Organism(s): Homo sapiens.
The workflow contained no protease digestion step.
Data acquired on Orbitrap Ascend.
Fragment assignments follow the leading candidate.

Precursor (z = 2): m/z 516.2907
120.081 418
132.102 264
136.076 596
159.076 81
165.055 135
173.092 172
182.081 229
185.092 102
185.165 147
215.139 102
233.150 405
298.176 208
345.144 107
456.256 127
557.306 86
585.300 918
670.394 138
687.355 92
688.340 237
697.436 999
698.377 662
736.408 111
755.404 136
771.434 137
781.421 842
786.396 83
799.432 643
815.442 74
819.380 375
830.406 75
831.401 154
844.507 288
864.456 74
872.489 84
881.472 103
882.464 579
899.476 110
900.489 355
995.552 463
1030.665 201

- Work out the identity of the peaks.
  132.10 y1 +L, 233.15 y2 +T, 456.26 b4, 585.30 b5 +E, 698.38 b6 +I, 799.43 b7 +T, 215.14 y2-H2O, 781.42 b7-H2O, 882.46 b8-H2O, 557.31 a5, 670.39 a6, 771.43 a7

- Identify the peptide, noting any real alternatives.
  RDLAEITTL 99%